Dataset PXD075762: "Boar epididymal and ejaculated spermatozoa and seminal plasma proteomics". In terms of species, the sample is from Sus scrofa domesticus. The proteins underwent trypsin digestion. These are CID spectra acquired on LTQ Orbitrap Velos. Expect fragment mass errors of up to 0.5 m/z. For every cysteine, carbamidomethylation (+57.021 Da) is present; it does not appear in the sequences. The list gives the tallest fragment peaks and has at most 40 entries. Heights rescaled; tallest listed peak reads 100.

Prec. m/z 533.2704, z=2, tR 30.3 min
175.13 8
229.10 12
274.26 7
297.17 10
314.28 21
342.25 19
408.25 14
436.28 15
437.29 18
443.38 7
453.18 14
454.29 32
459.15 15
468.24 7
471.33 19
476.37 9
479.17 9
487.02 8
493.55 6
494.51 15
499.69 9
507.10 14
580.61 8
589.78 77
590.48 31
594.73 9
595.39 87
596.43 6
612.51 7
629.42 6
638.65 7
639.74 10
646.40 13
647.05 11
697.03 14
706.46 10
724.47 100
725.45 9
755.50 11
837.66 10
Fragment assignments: 175.13 -> y1 | 274.26 -> y2 | 437.29 -> y3 | 595.39 -> y5 | 724.47 -> y6 | 837.66 -> y7 | 476.37 -> y8++ | 229.10 -> b3 | 342.25 -> b4 | 471.33 -> b5 | 629.42 -> b7 | 706.46 -> y6-H2O | 453.18 -> b5-H2O | 454.29 -> b5-NH3 | 612.51 -> b7-NH3 | 314.28 -> a4 | 443.38 -> a5 | 596.43 -> y5 isotope | 725.45 -> y6 isotope
Call: GGNLEASYVR
Certainty: very high
Modifications: none; Formula: C45H72N14O16; Error: +1.1 ppm; Share of listed intensity explained: 56%; Bonds covered: 7 of 9; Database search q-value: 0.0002; Order not fixed by the main ion series: A6-S7